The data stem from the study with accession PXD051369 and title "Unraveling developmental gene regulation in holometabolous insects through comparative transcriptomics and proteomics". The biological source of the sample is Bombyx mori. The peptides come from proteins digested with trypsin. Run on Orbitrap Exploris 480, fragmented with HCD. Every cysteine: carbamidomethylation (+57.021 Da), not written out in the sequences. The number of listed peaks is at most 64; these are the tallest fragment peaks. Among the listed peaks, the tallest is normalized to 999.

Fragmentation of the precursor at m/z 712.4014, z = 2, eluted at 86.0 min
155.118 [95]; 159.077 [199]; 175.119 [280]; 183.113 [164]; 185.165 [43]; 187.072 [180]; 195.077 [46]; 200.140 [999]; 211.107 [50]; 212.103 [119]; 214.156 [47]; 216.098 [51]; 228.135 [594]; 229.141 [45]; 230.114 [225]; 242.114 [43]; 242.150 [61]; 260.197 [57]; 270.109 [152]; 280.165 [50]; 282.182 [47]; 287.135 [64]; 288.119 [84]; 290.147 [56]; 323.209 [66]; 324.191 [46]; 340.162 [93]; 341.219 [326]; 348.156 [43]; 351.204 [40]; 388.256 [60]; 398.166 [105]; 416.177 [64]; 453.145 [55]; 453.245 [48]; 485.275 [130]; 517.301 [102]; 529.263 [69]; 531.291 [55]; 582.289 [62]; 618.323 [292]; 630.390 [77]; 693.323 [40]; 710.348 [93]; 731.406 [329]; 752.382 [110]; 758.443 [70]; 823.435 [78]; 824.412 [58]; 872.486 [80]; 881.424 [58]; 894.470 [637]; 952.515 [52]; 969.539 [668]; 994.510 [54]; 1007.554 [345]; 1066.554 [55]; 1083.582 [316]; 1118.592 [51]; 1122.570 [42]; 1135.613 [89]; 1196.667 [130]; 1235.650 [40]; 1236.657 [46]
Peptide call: NLLNPNQLEQIK
Probability correct: 0.99
Precursor mass error: +3.6 ppm; Intensity explained: 49%; Residues whose order the peaks leave open: N1-L2, I11-K12
Assignments: 200.140 a2, 211.107 b2-NH3, 212.103 NP internal, 214.156 QL-CO internal, 228.135 b2, 242.150 QL internal, 260.197 y2, 323.209 b3-H2O, 324.191 b3-NH3, 340.162 PNQ internal, 341.219 b3, 388.256 y3, 453.245 PNQL internal, 485.275 y8(2+), 517.301 y4, 582.289 PNQLE internal, 630.390 y5, 710.348 PNQLEQ internal, 758.443 y6, 872.486 y7, 952.515 y8-NH3, 969.539 y8, 1066.554 y9-NH3, 1083.582 y9, 1196.667 y10